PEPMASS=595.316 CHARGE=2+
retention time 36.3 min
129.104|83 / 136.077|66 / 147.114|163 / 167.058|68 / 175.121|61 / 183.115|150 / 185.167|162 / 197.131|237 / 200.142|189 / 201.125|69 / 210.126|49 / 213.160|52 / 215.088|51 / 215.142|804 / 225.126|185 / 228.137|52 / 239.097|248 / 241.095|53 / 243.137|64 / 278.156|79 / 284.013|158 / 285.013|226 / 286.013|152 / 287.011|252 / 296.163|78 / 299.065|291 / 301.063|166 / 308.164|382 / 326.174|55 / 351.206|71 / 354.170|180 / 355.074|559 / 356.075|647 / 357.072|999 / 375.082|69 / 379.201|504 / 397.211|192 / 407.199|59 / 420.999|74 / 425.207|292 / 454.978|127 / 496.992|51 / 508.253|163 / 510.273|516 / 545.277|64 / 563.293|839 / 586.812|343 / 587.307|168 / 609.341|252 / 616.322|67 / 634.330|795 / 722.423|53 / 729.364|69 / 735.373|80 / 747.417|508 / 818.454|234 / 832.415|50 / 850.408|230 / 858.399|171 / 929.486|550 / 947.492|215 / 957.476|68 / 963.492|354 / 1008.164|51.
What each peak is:
mz,ion
147.114,y1
278.156,y2
407.199,y3
563.293,y4
634.330,y5
747.417,y6
818.454,y7
947.492,y8
129.104,y1-H2O
545.277,y4-H2O
616.322,y5-H2O
929.486,y8-H2O
425.207,b4-H2O
609.341,b6-H2O
586.812,precursor-NH3++
Interpretation: [Carbamyl]-KAEALAREMK (almost certain, 99%)
Modifications: carbamylation on the N-terminus; Matched intensity: 32%; Measured neutral mass: 1188.617 Da; Stretches of unproven order: K1-A2

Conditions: The sample was obtained from Homo sapiens. Peptides were fragmented with HCD.